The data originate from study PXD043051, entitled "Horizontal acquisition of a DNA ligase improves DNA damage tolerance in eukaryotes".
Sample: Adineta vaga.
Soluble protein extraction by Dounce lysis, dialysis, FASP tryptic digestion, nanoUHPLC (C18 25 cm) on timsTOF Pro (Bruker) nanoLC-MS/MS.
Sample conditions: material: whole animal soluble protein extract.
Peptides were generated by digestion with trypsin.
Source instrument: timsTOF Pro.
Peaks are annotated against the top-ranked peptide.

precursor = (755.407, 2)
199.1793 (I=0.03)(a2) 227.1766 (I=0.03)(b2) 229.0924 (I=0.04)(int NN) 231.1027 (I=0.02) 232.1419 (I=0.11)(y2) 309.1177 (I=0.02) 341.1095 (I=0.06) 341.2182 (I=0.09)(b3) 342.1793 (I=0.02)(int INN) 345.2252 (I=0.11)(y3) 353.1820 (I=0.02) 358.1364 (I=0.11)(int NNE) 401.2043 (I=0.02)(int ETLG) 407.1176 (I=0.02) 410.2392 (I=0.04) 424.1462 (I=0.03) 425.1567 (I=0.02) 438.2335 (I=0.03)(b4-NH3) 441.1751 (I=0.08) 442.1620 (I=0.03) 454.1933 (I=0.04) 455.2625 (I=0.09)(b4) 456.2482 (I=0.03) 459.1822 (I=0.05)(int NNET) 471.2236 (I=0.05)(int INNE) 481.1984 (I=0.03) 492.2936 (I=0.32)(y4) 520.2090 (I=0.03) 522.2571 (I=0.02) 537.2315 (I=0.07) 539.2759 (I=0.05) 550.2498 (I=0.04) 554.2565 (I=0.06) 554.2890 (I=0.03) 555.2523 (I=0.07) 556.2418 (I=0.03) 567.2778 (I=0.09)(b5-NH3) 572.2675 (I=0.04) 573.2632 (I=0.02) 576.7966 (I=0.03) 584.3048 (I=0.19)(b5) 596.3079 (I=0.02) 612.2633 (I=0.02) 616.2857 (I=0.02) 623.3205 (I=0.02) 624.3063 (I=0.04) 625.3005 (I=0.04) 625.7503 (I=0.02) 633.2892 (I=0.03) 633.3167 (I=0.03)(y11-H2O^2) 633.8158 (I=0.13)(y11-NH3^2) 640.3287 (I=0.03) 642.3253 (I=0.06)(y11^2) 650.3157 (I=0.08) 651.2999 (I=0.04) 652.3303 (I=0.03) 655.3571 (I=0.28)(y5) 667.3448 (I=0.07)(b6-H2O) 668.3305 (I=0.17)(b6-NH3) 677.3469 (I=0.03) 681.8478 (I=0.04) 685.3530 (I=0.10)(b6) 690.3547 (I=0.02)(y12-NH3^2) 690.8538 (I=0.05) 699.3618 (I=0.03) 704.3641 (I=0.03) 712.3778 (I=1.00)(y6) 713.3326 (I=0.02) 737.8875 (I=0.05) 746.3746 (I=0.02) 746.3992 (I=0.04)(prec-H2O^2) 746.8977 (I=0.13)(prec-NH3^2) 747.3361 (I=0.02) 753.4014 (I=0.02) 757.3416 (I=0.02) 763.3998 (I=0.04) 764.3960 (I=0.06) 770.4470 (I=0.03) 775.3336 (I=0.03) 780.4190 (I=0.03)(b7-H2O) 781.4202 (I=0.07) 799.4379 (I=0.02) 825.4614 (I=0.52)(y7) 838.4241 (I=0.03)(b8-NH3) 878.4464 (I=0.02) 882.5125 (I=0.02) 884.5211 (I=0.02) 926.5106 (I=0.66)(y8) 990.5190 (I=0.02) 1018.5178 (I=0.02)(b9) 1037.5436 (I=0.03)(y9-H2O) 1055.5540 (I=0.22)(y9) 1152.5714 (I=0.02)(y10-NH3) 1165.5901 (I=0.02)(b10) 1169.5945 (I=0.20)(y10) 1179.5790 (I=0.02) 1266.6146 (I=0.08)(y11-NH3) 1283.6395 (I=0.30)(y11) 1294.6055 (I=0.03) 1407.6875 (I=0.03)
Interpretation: LINNETLGYFIGR
Conf.: 0.99
Alternative assignments: none in contention
Molecular formula: C69H108N18O20
Theoretical neutral mass: 1508.7987 Da
Matched intensity: 73%
Bond coverage: 10 of 12
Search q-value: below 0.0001
Neutral mass: 1508.799 Da